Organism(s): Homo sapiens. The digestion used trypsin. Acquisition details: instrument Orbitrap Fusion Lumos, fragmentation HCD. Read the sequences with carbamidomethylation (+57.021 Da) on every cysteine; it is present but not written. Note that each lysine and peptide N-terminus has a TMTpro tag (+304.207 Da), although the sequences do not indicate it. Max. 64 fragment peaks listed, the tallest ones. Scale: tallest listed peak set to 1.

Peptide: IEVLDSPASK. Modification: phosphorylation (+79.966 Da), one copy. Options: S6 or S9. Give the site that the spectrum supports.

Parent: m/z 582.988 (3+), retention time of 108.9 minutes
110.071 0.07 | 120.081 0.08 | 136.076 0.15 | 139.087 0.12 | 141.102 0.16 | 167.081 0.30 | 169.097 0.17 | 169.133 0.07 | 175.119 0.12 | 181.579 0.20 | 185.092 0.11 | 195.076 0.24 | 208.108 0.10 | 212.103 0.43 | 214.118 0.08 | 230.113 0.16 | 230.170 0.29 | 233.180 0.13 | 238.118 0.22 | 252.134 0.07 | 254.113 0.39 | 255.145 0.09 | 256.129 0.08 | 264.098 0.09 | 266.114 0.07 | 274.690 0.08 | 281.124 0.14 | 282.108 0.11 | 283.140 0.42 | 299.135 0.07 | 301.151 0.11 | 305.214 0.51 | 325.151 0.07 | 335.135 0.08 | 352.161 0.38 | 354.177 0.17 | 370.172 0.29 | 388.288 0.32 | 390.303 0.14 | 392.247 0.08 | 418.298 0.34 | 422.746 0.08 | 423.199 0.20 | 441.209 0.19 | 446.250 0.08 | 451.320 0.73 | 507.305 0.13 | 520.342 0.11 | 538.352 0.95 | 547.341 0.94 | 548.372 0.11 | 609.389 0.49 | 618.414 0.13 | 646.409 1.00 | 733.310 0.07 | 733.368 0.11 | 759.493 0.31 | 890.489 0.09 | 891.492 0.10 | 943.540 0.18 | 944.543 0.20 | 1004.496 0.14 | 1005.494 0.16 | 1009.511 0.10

So it is S6: IEVLDS(ph)PASK. The ions y2 at 538.352 and y3 at 609.389 fit S6 and not S9.

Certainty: near certain, 99%
Peak assignments:
- 238.118: internal PAS-H2O
- 256.129: internal PAS
- 305.214: intact tag
- 390.303: a1
- 418.298: b1
- 451.320: y1
- 520.342: y2-H2O
- 538.352: y2
- 547.341: b2
- 609.389: y3
- 618.414: a3
- 646.409: b3
- 759.493: b4
- 890.489: y6-H3PO4
- 943.540: b6-H3PO4
- 944.543: b6-H3PO4 M+1